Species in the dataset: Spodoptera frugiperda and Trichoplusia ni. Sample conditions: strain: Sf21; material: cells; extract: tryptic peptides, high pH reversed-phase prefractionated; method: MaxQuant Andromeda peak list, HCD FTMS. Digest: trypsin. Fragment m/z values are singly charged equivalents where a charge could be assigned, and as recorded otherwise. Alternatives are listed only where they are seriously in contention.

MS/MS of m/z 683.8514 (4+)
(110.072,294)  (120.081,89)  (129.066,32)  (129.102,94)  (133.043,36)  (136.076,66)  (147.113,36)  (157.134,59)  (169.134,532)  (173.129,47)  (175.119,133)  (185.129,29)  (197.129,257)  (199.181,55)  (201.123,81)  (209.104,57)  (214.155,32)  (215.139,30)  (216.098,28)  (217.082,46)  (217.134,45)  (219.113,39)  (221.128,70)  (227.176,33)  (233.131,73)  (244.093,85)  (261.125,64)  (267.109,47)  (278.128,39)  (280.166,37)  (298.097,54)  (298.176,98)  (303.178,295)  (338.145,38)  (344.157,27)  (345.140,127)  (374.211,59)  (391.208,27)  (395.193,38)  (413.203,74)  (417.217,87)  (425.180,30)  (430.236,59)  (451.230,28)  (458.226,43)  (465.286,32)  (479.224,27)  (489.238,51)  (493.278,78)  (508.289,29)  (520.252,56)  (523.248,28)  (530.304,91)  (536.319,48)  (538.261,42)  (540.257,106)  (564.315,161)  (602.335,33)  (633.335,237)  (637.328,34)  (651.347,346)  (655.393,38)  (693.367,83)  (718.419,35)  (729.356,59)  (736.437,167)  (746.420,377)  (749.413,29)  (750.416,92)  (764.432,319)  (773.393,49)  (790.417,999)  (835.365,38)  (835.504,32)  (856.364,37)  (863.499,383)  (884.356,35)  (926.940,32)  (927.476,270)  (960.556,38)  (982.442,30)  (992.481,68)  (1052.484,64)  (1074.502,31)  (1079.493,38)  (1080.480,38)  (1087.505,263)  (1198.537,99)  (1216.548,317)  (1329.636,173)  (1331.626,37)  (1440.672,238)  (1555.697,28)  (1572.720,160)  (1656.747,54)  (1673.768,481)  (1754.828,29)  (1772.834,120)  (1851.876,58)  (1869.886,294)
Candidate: LLEHASIVPVTN(deam)QIEC(cam)HPYLNQR (confidence 0.98)
Theoretical neutral mass: 2731.3752 Da
Mass error: +0.5 ppm
Share of listed intensity explained: 83%
Bond coverage: 20 of 22
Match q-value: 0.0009
Observed mass: 2731.376 Da
Peak labels:
- y1, 175.119
- y2, 303.178
- y3, 417.217
- y4, 530.304
- y5, 693.367
- y6, 790.417
- y7, 927.476
- y8, 1087.505
- y9, 1216.548
- y10, 1329.636
- y11(2+), 729.356
- y12, 1572.720
- y13, 1673.768
- y14, 1772.834
- y15, 1869.886
- b2, 227.176
- b4, 493.278
- b5, 564.315
- b6, 651.347
- b7, 764.432
- b8, 863.499
- b9, 960.556
- y6-NH3, 773.393
- y9-H2O, 1198.537
- y11-NH3, 1440.672
- y12-NH3, 1555.697
- y13-NH3, 1656.747
- y14-H2O, 1754.828
- y15-H2O, 1851.876
- y15-NH3(2+), 926.940
- b6-H2O, 633.335
- b7-H2O, 746.420
- b14-NH3(2+), 750.416
- a2, 199.181
- a5, 536.319
- a7, 736.437
- a8, 835.504
- internal VP-CO, 169.134
- internal SI-CO, 173.129
- internal VP, 197.129
- internal SI, 201.123
- internal HA, 209.104
- internal N(deam)Q-CO, 216.098
- internal TN(deam), 217.082
- internal N(deam)Q, 244.093
- internal PY, 261.125
- internal EH, 267.109
- internal PVT-H2O, 280.166
- internal C(cam)H, 298.097
- internal PVT, 298.176
- internal EHA, 338.145
- internal TN(deam)Q, 345.140
- internal PVTN(deam), 413.203
- internal EHAS, 425.180
- internal LEHA, 451.230
- internal TN(deam)QI, 458.226
- imm. H, 110.072
- imm. C(cam), 133.043
- imm. Y, 136.076